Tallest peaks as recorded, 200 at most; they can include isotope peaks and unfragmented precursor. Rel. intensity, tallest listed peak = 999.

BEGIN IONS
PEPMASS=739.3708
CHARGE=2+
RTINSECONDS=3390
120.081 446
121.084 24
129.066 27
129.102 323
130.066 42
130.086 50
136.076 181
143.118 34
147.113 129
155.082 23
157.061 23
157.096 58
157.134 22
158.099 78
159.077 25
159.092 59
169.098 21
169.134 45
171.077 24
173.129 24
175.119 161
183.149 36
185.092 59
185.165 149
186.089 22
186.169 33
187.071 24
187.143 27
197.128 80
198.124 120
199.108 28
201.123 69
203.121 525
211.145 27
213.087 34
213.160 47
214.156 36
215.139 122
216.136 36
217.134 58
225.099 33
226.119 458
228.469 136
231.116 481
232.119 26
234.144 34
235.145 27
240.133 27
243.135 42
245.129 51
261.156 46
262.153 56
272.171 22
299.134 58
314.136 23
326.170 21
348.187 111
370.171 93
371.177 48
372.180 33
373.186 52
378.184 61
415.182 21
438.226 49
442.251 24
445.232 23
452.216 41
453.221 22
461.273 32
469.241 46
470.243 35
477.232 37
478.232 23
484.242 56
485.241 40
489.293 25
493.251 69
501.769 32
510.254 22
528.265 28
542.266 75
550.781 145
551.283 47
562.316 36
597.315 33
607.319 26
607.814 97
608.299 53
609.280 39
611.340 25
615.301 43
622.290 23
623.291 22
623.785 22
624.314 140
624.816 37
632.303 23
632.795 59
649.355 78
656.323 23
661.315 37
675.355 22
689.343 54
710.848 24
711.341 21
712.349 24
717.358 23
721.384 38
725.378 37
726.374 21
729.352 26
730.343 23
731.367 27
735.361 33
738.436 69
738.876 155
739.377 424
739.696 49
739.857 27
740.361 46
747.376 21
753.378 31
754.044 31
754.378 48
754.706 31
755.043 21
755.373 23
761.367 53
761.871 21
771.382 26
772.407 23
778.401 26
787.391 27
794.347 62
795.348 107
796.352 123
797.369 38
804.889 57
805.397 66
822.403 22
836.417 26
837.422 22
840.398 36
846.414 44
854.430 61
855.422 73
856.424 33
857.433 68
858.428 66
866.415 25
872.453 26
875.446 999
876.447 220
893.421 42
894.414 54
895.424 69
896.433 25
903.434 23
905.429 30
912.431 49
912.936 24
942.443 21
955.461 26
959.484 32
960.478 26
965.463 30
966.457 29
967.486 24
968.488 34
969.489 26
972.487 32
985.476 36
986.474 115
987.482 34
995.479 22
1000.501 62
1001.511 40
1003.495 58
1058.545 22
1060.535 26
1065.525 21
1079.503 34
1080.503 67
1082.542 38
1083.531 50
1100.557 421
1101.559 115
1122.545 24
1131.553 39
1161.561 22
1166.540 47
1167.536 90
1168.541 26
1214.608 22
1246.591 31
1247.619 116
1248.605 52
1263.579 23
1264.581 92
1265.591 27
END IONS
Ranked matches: {"MVFPQPESTLSNK": 0.99}
Mods: none | Elemental formula: C65H104N16O21S | Calculated monoisotopic mass: 1476.7283 Da | Precursor error: -0.8 ppm | Share of listed intensity explained: 50% | Backbone bonds with an ion: 11 of 12 | Taxon: Homo sapiens | Precursor neutral mass: 1476.727 Da
Annotated peaks: 875.446: y8, 203.121: a2, 231.116: b2, 226.119: internal-PQ, 120.081: imm. F, 1100.557: y10, 129.102: y1-H2O, 876.447: y8 M+1, 550.781: y10++, 624.314: y11++, 147.113: y1, 215.139: internal-TL, 198.124: internal-PQ-CO, 1247.619: y11, 1101.559: y10 M+1, 986.474: y9-NH3, 348.187: y3, 197.128: internal-TL-H2O, 649.355: y6, 542.266: y10-NH3++, 201.123: internal-LS, 493.251: y9-H2O++, 857.433: y8-H2O, 378.184: b3, 1003.495: y9, 217.134: internal-FP-CO, 761.367: y7-NH3, 373.186: internal-FPQ, 245.129: internal-FP, 130.086: y1-NH3, 1083.531: y10-NH3, 438.226: y8++, 551.283: y10++ M+1, 261.156: y2, 615.301: y11-H2O++, 452.216: internal-PQPE, 1082.542: y10-H2O, 624.816: y11++ M+1, 562.316: y5, 987.482: y9-NH3 M+1, 461.273: y4, 528.265: internal-PESTL, 187.143: internal-TL-CO, 232.119: b2 M+1, 778.401: y7, 121.084: imm. F M+1, 173.129: internal-LS-CO, 314.136: internal-PES, 453.221: internal-PQPE M+1, 415.182: internal-PEST

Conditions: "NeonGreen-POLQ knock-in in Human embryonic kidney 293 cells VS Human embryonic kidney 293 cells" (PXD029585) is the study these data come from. Organism(s): Homo sapiens. Nuclear extracts (5 mg) immunoprecipitated with mNeonGreen-Trap magnetic agarose beads, on-bead trypsin/LysC digestion, C18 StageTip desalting; label-free nanoLC-MS/MS on Orbitrap Exploris 480. The sample: strain: HEK-293T; material: nuclear extract; extract: mNeonGreen-Trap immunoprecipitation. The peptides result from digestion with trypsin. Spectra from Orbitrap Exploris 480, fragmentation method HCD.